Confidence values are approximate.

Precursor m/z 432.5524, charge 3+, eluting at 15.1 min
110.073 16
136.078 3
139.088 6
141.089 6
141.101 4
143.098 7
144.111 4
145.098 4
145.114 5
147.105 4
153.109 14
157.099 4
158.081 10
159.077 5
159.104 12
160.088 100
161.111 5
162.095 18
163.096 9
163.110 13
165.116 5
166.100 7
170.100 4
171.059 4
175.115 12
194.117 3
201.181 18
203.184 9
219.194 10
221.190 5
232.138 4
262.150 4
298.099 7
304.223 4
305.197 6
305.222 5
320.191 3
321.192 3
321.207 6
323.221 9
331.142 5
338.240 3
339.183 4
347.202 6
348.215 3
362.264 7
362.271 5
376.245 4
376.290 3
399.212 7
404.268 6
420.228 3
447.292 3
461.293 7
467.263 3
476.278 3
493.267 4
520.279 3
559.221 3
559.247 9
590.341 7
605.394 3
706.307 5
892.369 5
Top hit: (itraq8)-VGEFC(cam)HSR
Reliability: 90%
Competing matches: none found
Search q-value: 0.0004; Source protein: Ubiquitin-like modifier-activating enzyme 1 (Uba1, Q02053); Order taken from the database: G2-E3
What each peak is:
imm(H) 110.073
y1 175.115
y2 262.150
a1 376.290
y3 399.212
y4 559.247
b3 590.341
y5 706.307
y7 892.369

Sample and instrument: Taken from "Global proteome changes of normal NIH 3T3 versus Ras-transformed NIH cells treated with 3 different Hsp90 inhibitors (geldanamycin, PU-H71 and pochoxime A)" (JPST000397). Sample source (organism): Mus musculus. Experimental condition: material: cultured fibroblast cells; time: 24 h treatment; medium: DMEM with 10% fetal bovine serum; mixed in run: normal NIH-3T3 and Ras-transformed NIH-3T3 cells treated with vehicle (DMSO), geldanamycin, PU-H71 or pochoxime A. Enzyme used for proteolysis: trypsin. Instrument | TripleTOF 5600.